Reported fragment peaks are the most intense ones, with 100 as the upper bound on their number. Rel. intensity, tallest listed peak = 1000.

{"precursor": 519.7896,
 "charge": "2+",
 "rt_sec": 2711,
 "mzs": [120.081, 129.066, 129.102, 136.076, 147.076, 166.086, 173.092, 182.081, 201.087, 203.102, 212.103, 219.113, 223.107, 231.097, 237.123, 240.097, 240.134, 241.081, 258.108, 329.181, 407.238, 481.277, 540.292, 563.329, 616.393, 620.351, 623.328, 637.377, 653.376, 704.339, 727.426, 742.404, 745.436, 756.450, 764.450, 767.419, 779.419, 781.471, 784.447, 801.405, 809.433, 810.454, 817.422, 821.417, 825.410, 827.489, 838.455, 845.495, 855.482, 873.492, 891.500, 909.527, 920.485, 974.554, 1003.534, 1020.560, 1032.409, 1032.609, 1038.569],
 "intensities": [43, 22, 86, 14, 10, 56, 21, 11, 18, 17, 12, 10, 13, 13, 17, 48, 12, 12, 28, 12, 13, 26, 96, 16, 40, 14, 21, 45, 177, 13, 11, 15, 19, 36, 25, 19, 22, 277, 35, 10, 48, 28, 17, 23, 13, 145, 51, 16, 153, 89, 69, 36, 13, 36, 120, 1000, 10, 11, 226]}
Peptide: EQKLRFAF
Probability correct: 99%
Also possible: none in contention
PTMs: none
Chemical formula: C49H75N13O12
Cleavages seen: 6 of 7
Precursor neutral mass: 1037.565 Da
Assigned peaks:
120.081  immonium F
166.086  y1
219.113  y2-H2O
237.123  y2
240.097  b2-H2O
241.081  b2-NH3
258.108  b2
481.277  b4-H2O
540.292  y4
637.377  b5-H2O
653.376  y5
764.450  y6-NH3
781.471  y6
784.447  b6-H2O
845.495  a7
855.482  b7-H2O
873.492  b7
909.527  y7
1038.569  precursor

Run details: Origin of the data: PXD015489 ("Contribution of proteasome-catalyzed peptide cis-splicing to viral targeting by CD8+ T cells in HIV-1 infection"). The sample was prepared from Homo sapiens. Cells lysed, HLA-I complexes immunoprecipitated with W6/32, peptides acid-eluted, RP-HPLC fractionated (odd/even pools without beta2-microglobulin), label-free LC-MS/MS on Orbitrap Fusion Lumos with de novo sequencing. Conditions of this sample: strain: C8166; material: T cell line cells; treatment: uninfected; extract: HLA class I-bound peptides (W6/32 immunoprecipitation). There was no protease digestion in this experiment. The mass spectrometer used for acquisition was Orbitrap Fusion Lumos.